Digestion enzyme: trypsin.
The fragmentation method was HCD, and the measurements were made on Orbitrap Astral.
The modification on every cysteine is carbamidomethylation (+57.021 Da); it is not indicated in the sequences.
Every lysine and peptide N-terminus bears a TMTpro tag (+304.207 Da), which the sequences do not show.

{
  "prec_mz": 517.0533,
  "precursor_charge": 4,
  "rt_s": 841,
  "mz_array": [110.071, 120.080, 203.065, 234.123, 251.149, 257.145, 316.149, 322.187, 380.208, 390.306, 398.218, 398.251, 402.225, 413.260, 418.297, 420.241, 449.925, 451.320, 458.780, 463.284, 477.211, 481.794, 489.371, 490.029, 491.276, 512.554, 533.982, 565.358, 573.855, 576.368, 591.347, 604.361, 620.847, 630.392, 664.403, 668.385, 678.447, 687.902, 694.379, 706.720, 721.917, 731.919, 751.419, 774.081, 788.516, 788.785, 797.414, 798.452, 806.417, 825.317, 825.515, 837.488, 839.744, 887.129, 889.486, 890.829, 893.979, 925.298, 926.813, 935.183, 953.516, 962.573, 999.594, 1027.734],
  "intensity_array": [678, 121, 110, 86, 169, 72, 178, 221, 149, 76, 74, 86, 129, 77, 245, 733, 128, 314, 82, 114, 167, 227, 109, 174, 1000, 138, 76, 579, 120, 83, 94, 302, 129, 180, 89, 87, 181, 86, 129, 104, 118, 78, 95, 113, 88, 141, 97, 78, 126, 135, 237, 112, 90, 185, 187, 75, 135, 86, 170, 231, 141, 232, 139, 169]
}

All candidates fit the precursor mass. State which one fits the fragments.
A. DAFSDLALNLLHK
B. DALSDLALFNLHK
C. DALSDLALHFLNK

The answer is C. The number of matched b and y ions is 3 for A, 10 for B and 16 for C.

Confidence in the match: 99%
Interpreted peaks: y1 at 451.320, y2 at 565.358, y3 at 678.447, y4 at 825.515, y4++ at 413.260, y5 at 962.573, y5++ at 481.794, y7++ at 573.855, y8++ at 630.392, y9++ at 687.902, b1 at 420.241, b2 at 491.276, b3 at 604.361, b5 at 806.417, b9++ at 620.847, b10++ at 694.379, a2 at 463.284, a3 at 576.368, parent-H2O++++ at 512.554, internal SD at 203.065, internal LH at 251.149, internal LSD at 316.149, internal ALH at 322.187, internal LHF at 398.218, immonium H at 110.071, immonium F at 120.080